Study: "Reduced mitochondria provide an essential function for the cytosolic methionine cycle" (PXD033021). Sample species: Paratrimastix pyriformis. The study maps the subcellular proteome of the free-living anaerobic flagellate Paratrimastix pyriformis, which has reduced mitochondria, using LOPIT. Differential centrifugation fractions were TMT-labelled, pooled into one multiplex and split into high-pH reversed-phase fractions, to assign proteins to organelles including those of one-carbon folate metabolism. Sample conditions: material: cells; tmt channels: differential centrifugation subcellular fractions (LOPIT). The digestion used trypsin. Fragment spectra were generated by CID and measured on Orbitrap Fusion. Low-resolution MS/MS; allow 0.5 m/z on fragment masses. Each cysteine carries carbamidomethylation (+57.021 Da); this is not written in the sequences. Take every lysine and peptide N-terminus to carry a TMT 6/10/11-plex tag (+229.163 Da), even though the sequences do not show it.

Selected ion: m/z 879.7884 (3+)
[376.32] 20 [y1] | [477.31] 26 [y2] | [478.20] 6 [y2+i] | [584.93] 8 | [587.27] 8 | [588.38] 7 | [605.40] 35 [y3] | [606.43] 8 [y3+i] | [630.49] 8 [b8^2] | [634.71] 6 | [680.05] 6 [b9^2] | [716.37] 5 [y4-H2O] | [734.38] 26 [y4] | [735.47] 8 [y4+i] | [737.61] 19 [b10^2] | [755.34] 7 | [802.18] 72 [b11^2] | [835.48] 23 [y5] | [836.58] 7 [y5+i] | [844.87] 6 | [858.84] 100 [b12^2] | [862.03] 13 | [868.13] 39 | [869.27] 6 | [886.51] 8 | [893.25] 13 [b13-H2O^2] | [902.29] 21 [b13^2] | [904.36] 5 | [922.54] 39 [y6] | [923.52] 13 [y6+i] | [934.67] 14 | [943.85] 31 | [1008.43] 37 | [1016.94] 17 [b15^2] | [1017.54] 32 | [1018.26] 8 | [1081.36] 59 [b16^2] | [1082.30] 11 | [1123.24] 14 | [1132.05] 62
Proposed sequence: HLEFLTECVDELSTEQTK
Confidence in the match: 0.99
Modified residues: only the fixed ones
Formula: C109[13C]8H187N25[15N]2O39S
Precursor mass error: +0.9 ppm
Intensity explained: 62%
Bonds covered: 10 of 17
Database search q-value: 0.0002
Measured neutral mass: 2636.343 Da
Stretches of unproven order: H1-C8